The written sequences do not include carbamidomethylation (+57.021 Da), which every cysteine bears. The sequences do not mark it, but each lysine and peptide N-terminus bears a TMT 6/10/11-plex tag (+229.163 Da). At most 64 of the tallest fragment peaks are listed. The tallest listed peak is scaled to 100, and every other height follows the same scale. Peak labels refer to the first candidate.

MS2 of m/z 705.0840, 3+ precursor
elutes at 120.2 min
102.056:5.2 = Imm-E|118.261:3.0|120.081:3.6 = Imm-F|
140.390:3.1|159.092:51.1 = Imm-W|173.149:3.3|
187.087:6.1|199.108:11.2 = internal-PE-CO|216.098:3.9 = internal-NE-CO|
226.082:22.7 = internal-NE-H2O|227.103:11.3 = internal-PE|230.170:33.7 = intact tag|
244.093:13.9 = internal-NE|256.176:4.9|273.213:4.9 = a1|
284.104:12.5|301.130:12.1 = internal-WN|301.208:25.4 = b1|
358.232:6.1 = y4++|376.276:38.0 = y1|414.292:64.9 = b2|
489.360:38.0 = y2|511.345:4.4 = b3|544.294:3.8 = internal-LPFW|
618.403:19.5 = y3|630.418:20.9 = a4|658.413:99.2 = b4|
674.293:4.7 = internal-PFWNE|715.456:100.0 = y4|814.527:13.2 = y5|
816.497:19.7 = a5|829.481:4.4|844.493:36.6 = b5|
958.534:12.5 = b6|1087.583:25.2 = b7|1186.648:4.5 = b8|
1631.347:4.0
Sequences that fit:
- ALPFWNEVIVPEIK (confidence 0.99)
Error: -4.1 ppm
Matched intensity: 95%
Backbone bonds with an ion: 13 of 13
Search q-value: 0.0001
Source protein: Phosphoglycerate mutase (pgam2, Q7T3G4)
Residues whose order the peaks leave open: none

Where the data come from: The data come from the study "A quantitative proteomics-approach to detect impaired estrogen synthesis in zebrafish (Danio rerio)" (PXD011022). The sample comes from Danio rerio. The sample: material: liver; time: 21 days exposure. Digestion of the proteins employed trypsin. Acquisition instrument: Q Exactive.